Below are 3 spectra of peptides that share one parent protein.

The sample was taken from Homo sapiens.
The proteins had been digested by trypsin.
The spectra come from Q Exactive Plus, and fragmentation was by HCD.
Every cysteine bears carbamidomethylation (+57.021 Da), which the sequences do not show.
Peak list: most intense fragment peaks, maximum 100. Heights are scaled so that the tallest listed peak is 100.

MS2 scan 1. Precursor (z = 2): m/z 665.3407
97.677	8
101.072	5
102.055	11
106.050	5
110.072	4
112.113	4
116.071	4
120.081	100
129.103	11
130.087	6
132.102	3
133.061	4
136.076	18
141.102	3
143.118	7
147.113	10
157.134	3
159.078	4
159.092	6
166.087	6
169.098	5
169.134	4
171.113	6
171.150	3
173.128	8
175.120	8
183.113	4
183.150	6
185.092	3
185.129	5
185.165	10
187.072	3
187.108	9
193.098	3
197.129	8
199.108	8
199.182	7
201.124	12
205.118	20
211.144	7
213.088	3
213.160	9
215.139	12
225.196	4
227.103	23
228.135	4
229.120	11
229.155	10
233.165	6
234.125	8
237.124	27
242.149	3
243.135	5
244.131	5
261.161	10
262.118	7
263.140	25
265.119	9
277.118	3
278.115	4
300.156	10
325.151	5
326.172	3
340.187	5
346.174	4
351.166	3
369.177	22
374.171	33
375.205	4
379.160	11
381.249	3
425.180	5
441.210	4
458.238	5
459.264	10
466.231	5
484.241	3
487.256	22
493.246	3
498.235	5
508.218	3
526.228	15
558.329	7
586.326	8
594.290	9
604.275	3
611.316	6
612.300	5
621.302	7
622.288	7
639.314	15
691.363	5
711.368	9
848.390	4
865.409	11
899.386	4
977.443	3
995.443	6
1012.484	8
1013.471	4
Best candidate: TYNFLPEFLVS (near certain)
Ion assignments: 120.081 = imm(F), 374.171 = internal-PEF, 237.124 = a2, 487.256 = internal-FLPE, 205.118 = y2, 136.076 = imm(Y), 526.228 = b4, 639.314 = b5, 379.160 = b3, 102.055 = imm(E), 865.409 = b7, 265.119 = b2, 187.108 = y2-H2O, 1012.484 = b8, 586.326 = internal-PEFLV, 622.288 = b5-NH3, 621.302 = b5-H2O, 995.443 = b8-NH3, 611.316 = a5, 691.363 = y6, 425.180 = internal-YNF, 498.235 = a4, 106.050 = y1, 340.187 = internal-LPE, 375.205 = internal-NFL, 848.390 = b7-NH3, 351.166 = a3, 508.218 = b4-H2O

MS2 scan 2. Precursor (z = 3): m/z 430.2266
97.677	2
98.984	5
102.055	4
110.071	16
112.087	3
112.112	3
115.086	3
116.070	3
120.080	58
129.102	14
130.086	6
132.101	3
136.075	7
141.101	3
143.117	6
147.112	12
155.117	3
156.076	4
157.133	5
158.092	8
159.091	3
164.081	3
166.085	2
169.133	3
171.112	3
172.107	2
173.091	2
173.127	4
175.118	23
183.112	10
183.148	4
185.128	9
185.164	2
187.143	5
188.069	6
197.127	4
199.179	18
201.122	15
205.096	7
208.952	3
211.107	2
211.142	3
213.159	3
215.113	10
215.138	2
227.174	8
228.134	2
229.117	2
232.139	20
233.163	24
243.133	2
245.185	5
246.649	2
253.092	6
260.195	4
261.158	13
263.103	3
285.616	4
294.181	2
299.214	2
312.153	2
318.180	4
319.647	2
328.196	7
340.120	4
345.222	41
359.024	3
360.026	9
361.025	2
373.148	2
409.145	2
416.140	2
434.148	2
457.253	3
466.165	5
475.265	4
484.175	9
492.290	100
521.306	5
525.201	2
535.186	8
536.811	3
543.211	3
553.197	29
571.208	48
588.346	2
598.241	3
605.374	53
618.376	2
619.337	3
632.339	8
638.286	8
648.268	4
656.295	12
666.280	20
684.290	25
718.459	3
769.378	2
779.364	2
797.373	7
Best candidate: HN(+0.98)SSGSILFLGR (near certain)
Ion assignments: 492.290 = y4, 120.080 = imm(F), 605.374 = y5, 571.208 = b6, 345.222 = y3, 553.197 = b6-H2O, 684.290 = b7, 233.163 = internal-LF-CO, 175.118 = y1, 666.280 = b7-H2O, 232.139 = y2, 199.179 = internal-IL-CO, 110.071 = imm(H), 201.122 = internal-SI, 261.158 = internal-LF, 656.295 = a7, 183.112 = internal-SI-H2O, 215.113 = y2-NH3, 484.175 = b5, 158.092 = y1-NH3, 227.174 = internal-IL, 328.196 = y3-NH3, 797.373 = b8, 143.117 = internal-LG-CO, 253.092 = b2, 466.165 = b5-H2O, 318.180 = internal-FLG, 340.120 = b3, 173.127 = internal-SI-CO, 475.265 = y4-NH3, 718.459 = y6, 543.211 = a6, 112.087 = imm(R-NH3), 171.112 = internal-LG, 769.378 = a8, 246.649 = y4²⁺, 779.364 = b8-H2O, 588.346 = y5-NH3, 409.145 = b4-H2O

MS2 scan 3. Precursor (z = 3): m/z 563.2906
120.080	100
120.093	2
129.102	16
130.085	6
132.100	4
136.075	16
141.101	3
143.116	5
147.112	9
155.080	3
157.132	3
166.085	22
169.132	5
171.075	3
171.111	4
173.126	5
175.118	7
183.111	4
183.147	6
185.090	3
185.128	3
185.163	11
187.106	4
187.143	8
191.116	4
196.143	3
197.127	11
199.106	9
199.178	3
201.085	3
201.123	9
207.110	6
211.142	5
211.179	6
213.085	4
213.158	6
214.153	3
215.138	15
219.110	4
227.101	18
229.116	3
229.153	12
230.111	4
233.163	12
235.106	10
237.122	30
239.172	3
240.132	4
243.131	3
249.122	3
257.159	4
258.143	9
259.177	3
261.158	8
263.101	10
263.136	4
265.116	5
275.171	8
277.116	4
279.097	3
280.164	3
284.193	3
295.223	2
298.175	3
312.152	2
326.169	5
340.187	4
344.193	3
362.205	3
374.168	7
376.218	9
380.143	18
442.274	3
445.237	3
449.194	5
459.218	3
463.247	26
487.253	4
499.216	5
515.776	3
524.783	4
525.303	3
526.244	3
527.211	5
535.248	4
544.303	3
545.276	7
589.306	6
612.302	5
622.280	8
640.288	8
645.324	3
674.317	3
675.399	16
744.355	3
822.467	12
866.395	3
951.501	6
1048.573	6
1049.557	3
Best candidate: TYN(+0.98)FLPEFLVSTQK (near certain)
Ion assignments: 120.080 = imm(F), 237.122 = a2, 463.247 = y4, 380.143 = b3, 227.101 = internal-PE, 675.399 = y6, 136.075 = imm(Y), 129.102 = y1-H2O, 822.467 = y7, 233.163 = internal-FL-CO, 185.163 = internal-LV-CO, 235.106 = internal-N(+0.98)F-CO, 263.101 = internal-N(+0.98)F, 258.143 = y2-NH3, 199.106 = internal-PE-CO, 376.218 = y3, 147.112 = y1, 275.171 = y2, 640.288 = b5, 261.158 = internal-FL, 622.280 = b5-H2O, 374.168 = internal-PEF, 1048.573 = y9, 951.501 = y8, 213.158 = internal-LV, 183.147 = internal-LP-CO, 130.085 = y1-NH3, 211.142 = internal-LP, 265.116 = b2, 499.216 = a4, 612.302 = a5, 527.211 = b4, 487.253 = internal-FLPE, 340.187 = internal-LPE, 230.111 = internal-TQ, 277.116 = internal-EF, 187.106 = internal-VS, 524.783 = y9²⁺, 257.159 = y2-H2O, 515.776 = y9-H2O²⁺, 279.097 = internal-YN(+0.98), 445.237 = y4-H2O, 544.303 = y5-H2O, 249.122 = internal-EF-CO, 866.395 = b7

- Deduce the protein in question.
  Leukocyte elastase inhibitor (SERPINB1, P30740).

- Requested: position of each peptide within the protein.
  TYNFLPEFLVS (97-107), TYNFLPEFLVSTQK (97-110), HNSSGSILFLGR (364-375).

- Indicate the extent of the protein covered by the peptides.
  Of 379 residues, they cover 26 (7%).